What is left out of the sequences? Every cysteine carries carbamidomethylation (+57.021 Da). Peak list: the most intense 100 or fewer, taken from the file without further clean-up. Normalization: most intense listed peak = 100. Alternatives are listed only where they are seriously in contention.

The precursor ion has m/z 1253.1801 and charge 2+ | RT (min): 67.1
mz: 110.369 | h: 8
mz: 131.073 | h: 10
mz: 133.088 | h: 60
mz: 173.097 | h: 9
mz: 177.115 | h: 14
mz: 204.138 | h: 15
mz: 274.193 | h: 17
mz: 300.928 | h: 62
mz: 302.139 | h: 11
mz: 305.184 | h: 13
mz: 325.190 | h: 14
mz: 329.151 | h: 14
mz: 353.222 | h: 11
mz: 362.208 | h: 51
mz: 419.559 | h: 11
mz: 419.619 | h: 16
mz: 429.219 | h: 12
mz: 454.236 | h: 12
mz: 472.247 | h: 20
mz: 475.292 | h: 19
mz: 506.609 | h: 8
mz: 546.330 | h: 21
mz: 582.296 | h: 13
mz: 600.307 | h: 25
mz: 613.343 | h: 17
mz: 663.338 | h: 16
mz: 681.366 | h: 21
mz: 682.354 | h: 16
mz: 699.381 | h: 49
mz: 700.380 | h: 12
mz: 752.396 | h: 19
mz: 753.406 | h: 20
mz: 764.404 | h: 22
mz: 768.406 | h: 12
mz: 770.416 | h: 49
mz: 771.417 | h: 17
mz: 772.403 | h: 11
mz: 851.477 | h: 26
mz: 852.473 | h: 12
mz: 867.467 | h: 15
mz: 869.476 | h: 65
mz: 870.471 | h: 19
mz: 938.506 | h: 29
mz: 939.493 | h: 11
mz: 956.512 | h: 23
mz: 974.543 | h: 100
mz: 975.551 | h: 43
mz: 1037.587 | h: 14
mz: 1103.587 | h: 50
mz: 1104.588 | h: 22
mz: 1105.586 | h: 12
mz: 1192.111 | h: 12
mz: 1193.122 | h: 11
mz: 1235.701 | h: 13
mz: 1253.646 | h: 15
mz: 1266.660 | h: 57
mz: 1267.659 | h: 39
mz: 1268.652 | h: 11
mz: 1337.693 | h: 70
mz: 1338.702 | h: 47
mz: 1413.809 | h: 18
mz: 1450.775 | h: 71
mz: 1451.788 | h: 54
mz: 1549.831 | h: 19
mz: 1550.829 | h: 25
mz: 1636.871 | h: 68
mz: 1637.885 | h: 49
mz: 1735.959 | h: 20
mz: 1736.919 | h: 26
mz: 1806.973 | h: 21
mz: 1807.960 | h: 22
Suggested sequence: GLTAEQVAVSVIAYEPIW[Dioxidation]AIGTGK
P(correct): 0.90
Elemental formula: C114H181N27O36; Monoisotopic mass: 2504.3163 Da; Backbone bonds with an ion: 17 of 23; From protein: Triosephosphate isomerase (tpiA, A0AAW9K5N2); Location: 153-176; Protein's organism: Carnobacterium maltaromaticum
Fragment matches: 204.138 (y2) | 305.184 (y3) | 362.208 (y4) | 475.292 (y5) | 546.330 (y6) | 764.404 (y7) | 974.543 (y9) | 1103.587 (y10) | 1266.660 (y11) | 1337.693 (y12) | 1450.775 (y13) | 1549.831 (y14) | 1636.871 (y15) | 1735.959 (y16) | 1806.973 (y17) | 472.247 (b5) | 600.307 (b6) | 699.381 (b7) | 770.416 (b8) | 869.476 (b9) | 956.512 (b10) | 325.190 (b4-H2O) | 454.236 (b5-H2O) | 582.296 (b6-H2O) | 681.366 (b7-H2O) | 682.354 (b7-NH3) | 752.396 (b8-H2O) | 851.477 (b9-H2O) | 938.506 (b10-H2O) | 939.493 (b10-NH3) | 1037.587 (b11-H2O) | 302.139 (internal TAE) | 329.151 (internal AEQ) | 429.219 (internal PIW[Dioxidation]) | 613.343 (internal PIW[Dioxidation]AI) | 700.380 (b7 M+1) | 771.417 (b8 M+1) | 852.473 (b9-H2O M+1) | 975.551 (y9 M+1) | 1104.588 (y10 M+1) | 1105.586 (y10 M+2) | 1267.659 (y11 M+1) | 1268.652 (y11 M+2) | 1338.702 (y12 M+1) | 1451.788 (y13 M+1) | 1550.829 (y14 M+1) | 1637.885 (y15 M+1)

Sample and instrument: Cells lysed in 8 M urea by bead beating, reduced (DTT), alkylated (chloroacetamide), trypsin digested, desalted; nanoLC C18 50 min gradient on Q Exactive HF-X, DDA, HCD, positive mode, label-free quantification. Sample conditions: material: bacterial cells; medium: meat simulation medium; time: exponential growth phase. The digest was prepared with trypsin. Recorded with HCD fragmentation (instrument: Q Exactive HF-X).